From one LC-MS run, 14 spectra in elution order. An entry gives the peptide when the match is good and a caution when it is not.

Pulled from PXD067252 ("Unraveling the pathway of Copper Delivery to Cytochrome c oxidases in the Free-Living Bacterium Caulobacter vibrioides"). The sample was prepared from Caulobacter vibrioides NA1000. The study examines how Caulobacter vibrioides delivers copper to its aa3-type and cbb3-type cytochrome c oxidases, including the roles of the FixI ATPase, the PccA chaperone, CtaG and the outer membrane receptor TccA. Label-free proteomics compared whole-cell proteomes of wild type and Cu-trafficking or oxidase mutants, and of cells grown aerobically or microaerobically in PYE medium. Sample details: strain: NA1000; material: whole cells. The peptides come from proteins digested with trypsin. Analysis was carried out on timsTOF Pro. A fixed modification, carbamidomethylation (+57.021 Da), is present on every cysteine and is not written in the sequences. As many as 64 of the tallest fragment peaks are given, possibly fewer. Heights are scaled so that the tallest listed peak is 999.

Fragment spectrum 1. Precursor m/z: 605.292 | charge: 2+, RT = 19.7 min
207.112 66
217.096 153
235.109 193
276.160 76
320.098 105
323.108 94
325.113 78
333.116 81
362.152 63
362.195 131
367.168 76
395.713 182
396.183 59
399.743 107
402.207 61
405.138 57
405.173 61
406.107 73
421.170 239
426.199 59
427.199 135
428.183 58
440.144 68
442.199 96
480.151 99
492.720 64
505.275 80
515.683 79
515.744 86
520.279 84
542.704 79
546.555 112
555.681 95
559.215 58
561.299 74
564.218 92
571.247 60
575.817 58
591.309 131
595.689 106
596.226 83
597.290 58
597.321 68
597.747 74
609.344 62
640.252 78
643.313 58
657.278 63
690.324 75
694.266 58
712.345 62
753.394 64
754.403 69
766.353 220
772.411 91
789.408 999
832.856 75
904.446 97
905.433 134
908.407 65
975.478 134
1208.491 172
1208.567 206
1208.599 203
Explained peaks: y5 = 520.279, y6 +A = 591.309, y8 +PT = 789.408, y9 +D = 904.446, y10 +A = 975.478, b2 +FS = 235.109, b4 +AD = 421.170, b2-H2O = 217.096, a2 = 207.112
Proposed sequence: FSADPTAGTNTK, fairly confident
Modified residues: none | Chemical formula: C51H80N14O20 | Organism: Caulobacter vibrioides | Peptide ends: one end was not made by the enzyme

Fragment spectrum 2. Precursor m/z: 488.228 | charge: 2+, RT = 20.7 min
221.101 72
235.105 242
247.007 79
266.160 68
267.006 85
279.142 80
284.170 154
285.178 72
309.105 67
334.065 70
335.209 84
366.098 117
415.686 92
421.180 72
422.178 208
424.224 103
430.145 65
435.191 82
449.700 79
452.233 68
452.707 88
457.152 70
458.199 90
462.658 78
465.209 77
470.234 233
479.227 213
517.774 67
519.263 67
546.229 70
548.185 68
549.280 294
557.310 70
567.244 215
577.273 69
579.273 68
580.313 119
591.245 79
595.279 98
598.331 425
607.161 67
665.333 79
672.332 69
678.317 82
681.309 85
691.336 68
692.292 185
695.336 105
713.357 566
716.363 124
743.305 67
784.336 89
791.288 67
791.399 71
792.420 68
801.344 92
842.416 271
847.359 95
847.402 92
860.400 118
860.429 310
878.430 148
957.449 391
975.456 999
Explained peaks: y2 +HK = 284.170, y4 +GE = 470.234, y5 +K = 598.331, y6 +D = 713.357, y7 +F = 860.429, b6 = 692.292, y2-H2O = 266.160, y4-H2O = 452.233, y5-H2O = 580.313, y6-H2O = 695.336, y7-H2O = 842.416, b5-NH3 = 546.229, a2 = 235.105, precursor-H2O^2 = 479.227, precursor = 975.456
Proposed sequence: DFDKGEHK, confident
Modified residues: none | Chemical formula: C42H62N12O15 | Organism: Caulobacter vibrioides | Peptide ends: one end was not made by the enzyme

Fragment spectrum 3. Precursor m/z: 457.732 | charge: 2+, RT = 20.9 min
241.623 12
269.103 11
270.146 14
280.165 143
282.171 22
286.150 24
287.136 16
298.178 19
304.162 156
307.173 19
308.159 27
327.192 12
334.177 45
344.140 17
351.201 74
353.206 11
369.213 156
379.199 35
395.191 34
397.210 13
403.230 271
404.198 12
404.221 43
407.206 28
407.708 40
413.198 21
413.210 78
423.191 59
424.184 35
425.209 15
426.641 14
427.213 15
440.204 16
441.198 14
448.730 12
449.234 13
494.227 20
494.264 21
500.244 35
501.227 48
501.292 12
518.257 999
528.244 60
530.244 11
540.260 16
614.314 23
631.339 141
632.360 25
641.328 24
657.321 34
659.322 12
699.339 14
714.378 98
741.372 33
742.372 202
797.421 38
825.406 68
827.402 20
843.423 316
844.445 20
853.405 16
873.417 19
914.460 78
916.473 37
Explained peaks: y2 +ER = 304.162, y3 +V = 403.230, y4 +D = 518.257, y5 +L = 631.339, y6 +T(-h2o) = 714.378, y7 +E = 843.423, b4 = 397.210, y2-H2O = 286.150, y2-NH3 = 287.136, y4-H2O = 500.244, y4-NH3 = 501.227, y5-NH3 = 614.314, y7-H2O = 825.406, y7-H2O^2 = 413.210, b4-H2O = 379.199, b5-H2O = 494.227, a4 = 369.213, precursor-H2O^2 = 448.730, precursor = 914.460, internal ET(-h2o)LD = 441.198
Proposed sequence: AET(-h2o)LDVER, fairly confident
Modified residues: dehydration on T3 | Chemical formula: C38H63N11O15 | Organism: Caulobacter vibrioides

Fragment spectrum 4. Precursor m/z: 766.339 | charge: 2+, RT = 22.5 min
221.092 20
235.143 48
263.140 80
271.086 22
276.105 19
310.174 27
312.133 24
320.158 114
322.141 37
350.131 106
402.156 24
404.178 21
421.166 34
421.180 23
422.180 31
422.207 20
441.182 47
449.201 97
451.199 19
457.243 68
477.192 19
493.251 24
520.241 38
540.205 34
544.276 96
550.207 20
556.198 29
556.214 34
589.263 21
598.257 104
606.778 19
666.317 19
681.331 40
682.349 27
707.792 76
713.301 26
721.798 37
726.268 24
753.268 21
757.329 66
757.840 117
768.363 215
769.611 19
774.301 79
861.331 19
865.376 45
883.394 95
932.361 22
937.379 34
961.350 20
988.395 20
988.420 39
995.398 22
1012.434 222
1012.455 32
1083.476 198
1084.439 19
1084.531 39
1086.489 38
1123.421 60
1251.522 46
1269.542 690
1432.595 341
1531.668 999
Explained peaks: y2 +YK = 310.174, y3 +F = 457.243, y4 +S = 544.276, y5 +H = 681.331, y6 +S = 768.363, y7 +D = 883.394, y8 +E = 1012.434, y9 +A = 1083.476, y11 +GE = 1269.542, y12 +Y = 1432.595, b2 +VY = 263.140, b3 +G = 320.158, b4 +E = 449.201, b5 +A = 520.241, b9 = 988.395, y7-H2O = 865.376, y8-NH3 = 995.398, y10-NH3^2 = 598.257, y11-H2O = 1251.522, y12-H2O^2 = 707.792, a2 = 235.143, precursor-H2O^2 = 757.329, precursor = 1531.668, internal YG = 221.092, internal YGE = 350.131
Proposed sequence: VYGEAEDSHSFYK, confident
Modified residues: none | Chemical formula: C69H94N16O24 | Organism: Caulobacter vibrioides | Peptide ends: one end was not made by the enzyme

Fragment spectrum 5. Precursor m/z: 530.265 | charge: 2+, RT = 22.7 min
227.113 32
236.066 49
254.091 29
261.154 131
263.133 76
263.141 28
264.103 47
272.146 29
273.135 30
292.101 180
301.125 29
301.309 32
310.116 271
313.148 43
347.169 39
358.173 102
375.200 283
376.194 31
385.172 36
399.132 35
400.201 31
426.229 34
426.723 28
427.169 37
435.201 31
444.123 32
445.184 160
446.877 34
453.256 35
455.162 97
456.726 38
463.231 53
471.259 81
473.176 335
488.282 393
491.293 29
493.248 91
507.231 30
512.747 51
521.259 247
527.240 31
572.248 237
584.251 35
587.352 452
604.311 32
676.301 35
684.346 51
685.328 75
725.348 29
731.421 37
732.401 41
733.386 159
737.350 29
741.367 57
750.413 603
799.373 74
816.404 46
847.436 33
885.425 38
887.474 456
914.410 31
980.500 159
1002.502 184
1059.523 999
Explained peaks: y3 +GGK = 261.154, y4 +N = 375.200, y5 +L = 488.282, y6 +V = 587.352, y7 +Y = 750.413, y8 +H = 887.474, y9 +D = 1002.502, b3 +GDH = 310.116, b4 +Y = 473.176, b5 +V = 572.248, b6 +L = 685.328, b7 +N = 799.373, y4-NH3 = 358.173, y5-NH3 = 471.259, y7-NH3 = 733.386, y9-NH3^2 = 493.248, b3-H2O = 292.101, b4-H2O = 455.162, a4 = 445.184, precursor-H2O^2 = 521.259, precursor = 1059.523, internal YV = 263.141, internal HYV = 400.201
Proposed sequence: GDHYVLNGGK, confident
Modified residues: none | Chemical formula: C46H70N14O15 | Organism: Caulobacter vibrioides | Peptide ends: one end was not made by the enzyme

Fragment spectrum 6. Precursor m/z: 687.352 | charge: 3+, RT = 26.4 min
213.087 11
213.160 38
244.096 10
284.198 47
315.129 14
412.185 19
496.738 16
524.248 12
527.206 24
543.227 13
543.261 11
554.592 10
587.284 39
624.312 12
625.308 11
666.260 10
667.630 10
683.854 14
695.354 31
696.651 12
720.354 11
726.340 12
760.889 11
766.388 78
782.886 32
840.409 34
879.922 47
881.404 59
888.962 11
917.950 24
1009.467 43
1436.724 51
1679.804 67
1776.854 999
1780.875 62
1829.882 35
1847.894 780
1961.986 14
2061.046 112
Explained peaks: y5 = 624.312, y6 +A = 695.354, y7 +A = 766.388, y8 +N(deam) = 881.404, y9 +Q = 1009.467, y15^2 = 782.886, y16 +D = 1679.804, y16^2 = 840.409, y17 +P = 1776.854, y18 +A = 1847.894, b2 +VI = 213.160, b3 +A = 284.198, b15 = 1436.724, y17-H2O^2 = 879.922, y18-H2O = 1829.882, b16-NH3^2 = 760.889, internal PD = 213.087, internal QN(deam)A = 315.129, internal PDGAA = 412.185
Proposed sequence: VIAPDGAADKIQN(deam)AATGQYR, fairly confident
Modified residues: deamidation on N13 | Chemical formula: C88H142N26O31 | Organism: Caulobacter vibrioides

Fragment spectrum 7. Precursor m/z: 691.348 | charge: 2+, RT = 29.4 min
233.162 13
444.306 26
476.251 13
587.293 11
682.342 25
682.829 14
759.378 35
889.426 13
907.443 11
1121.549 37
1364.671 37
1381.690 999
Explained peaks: y3 +LRR = 444.306, y9 = 1121.549, b4 = 476.251, y6-H2O = 759.378, y7-NH3 = 889.426, b5-H2O = 587.293, a2 = 233.162, precursor-H2O^2 = 682.342, precursor-NH3^2 = 682.829, precursor = 1381.690
Proposed sequence: LFSQEMSDLRR, fairly confident
Modified residues: none | Chemical formula: C58H96N18O19S | Organism: Caulobacter vibrioides | Peptide ends: one end was not made by the enzyme

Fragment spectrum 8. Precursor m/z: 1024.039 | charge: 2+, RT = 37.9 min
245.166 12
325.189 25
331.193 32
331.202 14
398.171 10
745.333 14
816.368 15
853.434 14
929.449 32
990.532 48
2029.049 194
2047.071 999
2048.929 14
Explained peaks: y3 +SPK = 331.202, y9 = 990.532, b7 = 745.333, b8 +A = 816.368, b9 +L = 929.449, b3-H2O = 325.189, precursor = 2047.071
Proposed sequence: QTLSEADALKPTFNSLSPK, fairly confident
Modified residues: none | Chemical formula: C90H147N23O31 | Organism: Caulobacter vibrioides | Peptide ends: one end was not made by the enzyme

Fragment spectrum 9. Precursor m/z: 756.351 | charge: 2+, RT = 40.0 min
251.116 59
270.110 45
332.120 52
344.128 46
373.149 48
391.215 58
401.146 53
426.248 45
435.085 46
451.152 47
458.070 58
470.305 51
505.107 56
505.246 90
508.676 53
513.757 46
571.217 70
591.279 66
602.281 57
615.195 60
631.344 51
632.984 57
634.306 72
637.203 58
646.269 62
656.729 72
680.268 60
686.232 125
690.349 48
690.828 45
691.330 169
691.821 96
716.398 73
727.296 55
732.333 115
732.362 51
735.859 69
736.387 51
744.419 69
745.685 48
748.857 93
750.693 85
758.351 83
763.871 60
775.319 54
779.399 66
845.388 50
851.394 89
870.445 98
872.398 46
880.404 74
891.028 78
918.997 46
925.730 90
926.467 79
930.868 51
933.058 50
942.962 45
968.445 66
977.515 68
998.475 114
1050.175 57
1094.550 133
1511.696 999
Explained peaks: y5 = 505.246, y8 +AFQ = 851.394, y9 +F = 998.475, y13^2 = 690.828, b3 +MPN(deam) = 344.128, b4 +G = 401.146, b7 +LFA = 732.333, precursor = 1511.696
Proposed sequence: MPN(deam)GLFAFQDGTGR, leaning

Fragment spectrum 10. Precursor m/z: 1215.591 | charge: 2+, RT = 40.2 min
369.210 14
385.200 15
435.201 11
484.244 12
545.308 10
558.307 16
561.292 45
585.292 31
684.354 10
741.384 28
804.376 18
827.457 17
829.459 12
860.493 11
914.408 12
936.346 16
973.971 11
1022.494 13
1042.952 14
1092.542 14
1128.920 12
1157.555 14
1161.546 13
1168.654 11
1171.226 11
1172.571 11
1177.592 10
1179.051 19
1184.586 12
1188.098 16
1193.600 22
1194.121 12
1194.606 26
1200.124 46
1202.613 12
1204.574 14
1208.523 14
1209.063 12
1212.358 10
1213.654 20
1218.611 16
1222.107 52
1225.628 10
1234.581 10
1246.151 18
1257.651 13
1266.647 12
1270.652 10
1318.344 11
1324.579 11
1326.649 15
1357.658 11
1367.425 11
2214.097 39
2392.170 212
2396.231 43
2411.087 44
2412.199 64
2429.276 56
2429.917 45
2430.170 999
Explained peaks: y5 = 561.292, y8 +N(deam)GA = 804.376, y19^2 = 973.971, y22 +PAV = 2214.097, b5 = 484.244, b6 +T = 585.292, b7 +V = 684.354, b8 +G = 741.384, y9-H2O = 914.408, b13-H2O = 1266.647, precursor = 2430.170
Proposed sequence: SEPAVTVGGPFELVDQN(deam)GAPTSEK, leaning

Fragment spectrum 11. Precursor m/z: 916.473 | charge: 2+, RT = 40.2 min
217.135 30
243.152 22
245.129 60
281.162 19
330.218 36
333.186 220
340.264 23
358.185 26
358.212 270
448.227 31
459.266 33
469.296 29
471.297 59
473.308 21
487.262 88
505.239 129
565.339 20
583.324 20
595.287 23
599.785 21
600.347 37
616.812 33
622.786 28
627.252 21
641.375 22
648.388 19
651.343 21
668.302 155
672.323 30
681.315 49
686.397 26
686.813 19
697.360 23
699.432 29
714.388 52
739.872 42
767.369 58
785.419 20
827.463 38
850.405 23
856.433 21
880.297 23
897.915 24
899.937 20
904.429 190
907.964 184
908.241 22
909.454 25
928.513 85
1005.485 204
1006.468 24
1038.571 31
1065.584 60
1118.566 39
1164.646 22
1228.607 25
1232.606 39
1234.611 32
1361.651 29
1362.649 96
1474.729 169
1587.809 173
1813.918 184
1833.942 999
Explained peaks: y3 +GTR = 333.186, y5 +GN(deam) = 505.239, y6 +Y = 668.302, y7 +V = 767.369, y8 +H = 904.429, y9 +T = 1005.485, y10 +L = 1118.566, y11 +N = 1232.606, y11^2 = 616.812, y12 +E = 1361.651, y12^2 = 681.315, y13 +I = 1474.729, y14 +I = 1587.809, b2 +ML = 245.129, b3 +I = 358.212, b4 +I = 471.297, b5 +E = 600.347, b6 +N = 714.388, b7 +L = 827.463, b8 +T = 928.513, b9 +H = 1065.584, b10 +V = 1164.646, y12-H2O^2 = 672.323, y14-H2O^2 = 785.419, b6-NH3 = 697.360, a2 = 217.135, a3 = 330.218, a6 = 686.397, precursor-NH3^2 = 907.964
Proposed sequence: MLIIENLTHVYGN(deam)GTR, confident
Modified residues: deamidation on N13 | Chemical formula: C80H130N22O25S | Organism: Caulobacter vibrioides

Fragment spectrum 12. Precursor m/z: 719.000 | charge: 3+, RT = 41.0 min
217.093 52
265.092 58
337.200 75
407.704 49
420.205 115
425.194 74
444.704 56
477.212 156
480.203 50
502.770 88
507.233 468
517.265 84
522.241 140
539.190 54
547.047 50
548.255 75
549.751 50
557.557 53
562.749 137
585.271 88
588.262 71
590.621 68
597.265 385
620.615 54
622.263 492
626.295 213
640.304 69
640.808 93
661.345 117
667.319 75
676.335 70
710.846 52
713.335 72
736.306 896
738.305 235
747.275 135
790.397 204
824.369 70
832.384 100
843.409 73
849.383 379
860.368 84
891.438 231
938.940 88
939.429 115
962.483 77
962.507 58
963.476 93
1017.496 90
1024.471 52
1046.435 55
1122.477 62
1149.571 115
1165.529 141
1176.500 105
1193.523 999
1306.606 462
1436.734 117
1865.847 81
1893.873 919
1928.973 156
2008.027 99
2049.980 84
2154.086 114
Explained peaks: y4 = 420.205, y5 +S = 507.233, y6 +D = 622.263, y7 +N = 736.306, y8 +L = 849.383, y8^2 = 425.194, y9 +L = 962.483, y10^2 +A = 517.265, y17 = 1893.873, b9 = 1122.477, b10 +A = 1193.523, b10^2 = 597.265, b11 +L = 1306.606, y17-NH3^2 = 938.940, b10-NH3 = 1176.500, b10-H2O^2 = 588.262, a10 = 1165.529, precursor-NH3^3 = 713.335
Proposed sequence: FNPTRDDFEALLNDSMGGR, fairly confident
Modified residues: none | Chemical formula: C91H139N27O32S | Organism: Caulobacter vibrioides | Peptide ends: one end was not made by the enzyme

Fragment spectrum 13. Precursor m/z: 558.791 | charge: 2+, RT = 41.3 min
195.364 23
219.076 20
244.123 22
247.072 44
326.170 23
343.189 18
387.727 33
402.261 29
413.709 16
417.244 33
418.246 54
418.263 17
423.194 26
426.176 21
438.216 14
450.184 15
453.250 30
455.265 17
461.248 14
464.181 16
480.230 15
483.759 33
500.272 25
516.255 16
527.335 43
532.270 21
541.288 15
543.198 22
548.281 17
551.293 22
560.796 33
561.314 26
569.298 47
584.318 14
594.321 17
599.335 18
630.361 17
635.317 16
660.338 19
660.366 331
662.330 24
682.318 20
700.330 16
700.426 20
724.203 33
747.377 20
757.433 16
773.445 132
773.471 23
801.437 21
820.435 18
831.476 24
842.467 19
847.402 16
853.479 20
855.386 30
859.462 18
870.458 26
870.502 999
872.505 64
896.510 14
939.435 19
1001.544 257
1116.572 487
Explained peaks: y3 +IER = 417.244, y4 +D = 532.270, y5 +K = 660.366, y6 +L = 773.445, y7 +P = 870.502, y8 +M = 1001.544, b2 +DM = 247.072, b6 = 700.330, y7-NH3 = 853.479, b6-H2O = 682.318, a2 = 219.076, precursor = 1116.572
Proposed sequence: DMPLKDIER, confident
Modified residues: none | Chemical formula: C47H81N13O16S | Organism: Caulobacter vibrioides | Peptide ends: one end was not made by the enzyme

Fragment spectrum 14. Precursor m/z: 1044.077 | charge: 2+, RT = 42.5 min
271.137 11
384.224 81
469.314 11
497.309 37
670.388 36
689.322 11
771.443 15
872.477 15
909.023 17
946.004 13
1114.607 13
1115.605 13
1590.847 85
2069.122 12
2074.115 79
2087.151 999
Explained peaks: y6 = 670.388, y7 +T = 771.443, y8 +T = 872.477, y10 +LE = 1114.607, y14 = 1590.847, y16^2 +II = 909.023, b3 +GNV = 271.137, b4 +I = 384.224, b5 +I = 497.309, a5 = 469.314, precursor = 2087.151, y10 isotope = 1115.605
Proposed sequence: GNVIIPHELLETTPGEVIR, fairly confident
Modified residues: none | Chemical formula: C93H155N25O29 | Organism: Caulobacter vibrioides | Peptide ends: one end was not made by the enzyme